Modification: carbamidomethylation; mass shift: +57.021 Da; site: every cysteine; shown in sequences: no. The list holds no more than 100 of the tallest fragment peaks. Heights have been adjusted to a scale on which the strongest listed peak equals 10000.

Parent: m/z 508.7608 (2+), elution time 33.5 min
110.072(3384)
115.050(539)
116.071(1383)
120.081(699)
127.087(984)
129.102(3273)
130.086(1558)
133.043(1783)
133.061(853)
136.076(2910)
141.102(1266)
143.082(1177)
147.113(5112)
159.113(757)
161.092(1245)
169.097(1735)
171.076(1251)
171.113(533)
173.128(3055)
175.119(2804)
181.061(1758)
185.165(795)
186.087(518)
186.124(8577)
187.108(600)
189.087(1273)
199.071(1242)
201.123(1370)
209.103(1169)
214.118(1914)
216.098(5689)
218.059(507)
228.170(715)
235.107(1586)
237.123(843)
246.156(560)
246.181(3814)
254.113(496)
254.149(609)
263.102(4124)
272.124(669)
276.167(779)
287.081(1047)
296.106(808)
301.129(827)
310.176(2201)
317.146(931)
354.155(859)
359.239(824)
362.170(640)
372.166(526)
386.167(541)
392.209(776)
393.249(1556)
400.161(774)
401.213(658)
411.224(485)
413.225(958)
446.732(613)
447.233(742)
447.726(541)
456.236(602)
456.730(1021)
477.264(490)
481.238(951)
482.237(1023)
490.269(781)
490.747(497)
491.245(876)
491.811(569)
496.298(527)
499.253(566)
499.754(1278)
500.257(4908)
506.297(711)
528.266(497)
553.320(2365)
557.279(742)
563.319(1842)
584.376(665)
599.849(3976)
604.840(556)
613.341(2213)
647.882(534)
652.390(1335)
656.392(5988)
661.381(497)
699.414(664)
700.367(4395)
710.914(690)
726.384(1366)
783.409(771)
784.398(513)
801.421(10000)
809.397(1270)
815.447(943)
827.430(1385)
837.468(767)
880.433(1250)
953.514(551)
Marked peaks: 110.072 (Imm-H); 175.119 (y1); 199.071 (b2-NH3); 216.098 (b2); 276.167 (y2); 317.146 (b3); 362.170 (b7-H2O 2+); 386.167 (b4-H2O); 392.209 (y7-H2O 2+); 401.213 (y7 2+); 413.225 (y3); 456.236 (y8-H2O 2+); 456.730 (y8-NH3 2+); 499.253 (b5-H2O); 499.754 (precursor-H2O 2+); 500.257 (y4); 613.341 (y5); 700.367 (y6); 783.409 (y7-H2O); 784.398 (y7-NH3); 801.421 (y7)
Leading candidate: SQTSISHTR
Conf.: 0.99
Elemental formula: C40H69N15O16; Theoretical neutral mass: 1015.5047 Da; Intensity explained: 29%; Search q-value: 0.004; Protein: glutamine--fructose-6-phosphate transaminase (isomerizing) (A0A0F7SME7); Organism: Phaffia rhodozyma; Peptide ends: one end was not made by the enzyme; Residues whose order the peaks leave open: S1-Q2

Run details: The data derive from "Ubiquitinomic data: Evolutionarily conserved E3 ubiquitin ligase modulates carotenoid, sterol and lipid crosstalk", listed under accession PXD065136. The material is from Phaffia rhodozyma. The sample: strain: CBS 6938; genotype: wild type; material: cells; time: 12 h culture; extract: K-ε-GG ubiquitin remnant peptide enrichment. The protease used was trypsin. Spectra from Q Exactive HF-X, fragmentation method HCD.